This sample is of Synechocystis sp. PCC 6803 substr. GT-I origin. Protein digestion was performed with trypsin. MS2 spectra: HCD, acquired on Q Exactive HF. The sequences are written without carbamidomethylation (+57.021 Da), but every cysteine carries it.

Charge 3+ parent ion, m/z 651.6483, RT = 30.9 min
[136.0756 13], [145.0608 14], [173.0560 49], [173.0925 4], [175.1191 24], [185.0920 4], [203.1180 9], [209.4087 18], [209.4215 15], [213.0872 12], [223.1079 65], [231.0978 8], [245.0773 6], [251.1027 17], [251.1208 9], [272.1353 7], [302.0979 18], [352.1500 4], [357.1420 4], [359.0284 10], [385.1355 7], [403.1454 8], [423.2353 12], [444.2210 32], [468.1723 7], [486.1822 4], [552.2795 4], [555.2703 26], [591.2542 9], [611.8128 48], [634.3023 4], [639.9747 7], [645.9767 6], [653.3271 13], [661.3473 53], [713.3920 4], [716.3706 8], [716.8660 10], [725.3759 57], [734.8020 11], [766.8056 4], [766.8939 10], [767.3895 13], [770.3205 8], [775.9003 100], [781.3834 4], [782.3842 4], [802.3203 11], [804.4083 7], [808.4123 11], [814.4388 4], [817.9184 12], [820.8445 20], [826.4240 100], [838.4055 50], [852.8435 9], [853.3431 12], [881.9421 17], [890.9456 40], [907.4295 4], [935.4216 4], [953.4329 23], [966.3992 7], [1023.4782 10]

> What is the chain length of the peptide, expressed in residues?
The peptide is 17 residues long.

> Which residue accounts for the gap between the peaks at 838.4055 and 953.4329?
The residue mass of asparagine (N) with deamidation is 115.0269, which matches the gap of 115.0274.

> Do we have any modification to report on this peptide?
Yep: deamidation on N10.

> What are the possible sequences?
GDETTQVLRN[Deamidated]GQTETFR
Match probability: 0.99
Competing matches: -

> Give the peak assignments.
145.0608: a2, 173.0560: b2, 175.1191: y1, 203.1180: y3-H2O++, 213.0872: internal ET-H2O, 231.0978: internal ET, 245.0773: internal DE, 272.1353: internal RN[Deamidated], 302.0979: b3, 385.1355: b4-H2O, 403.1454: b4, 423.2353: y3, 486.1822: b5-H2O, 552.2795: y4, 555.2703: y9++, 611.8128: y10++, 645.9767: prec-NH3+++, 653.3271: y5, 661.3473: y11++, 716.3706: y12-H2O++, 716.8660: y12-NH3++, 725.3759: y12++, 766.8939: y13-H2O++, 767.3895: y13-NH3++, 775.9003: y13++, 781.3834: y6, 817.9184: y14-NH3++, 826.4240: y14++, 838.4055: y7, 881.9421: y15-H2O++, 890.9456: y15++, 935.4216: y8-H2O, 953.4329: y8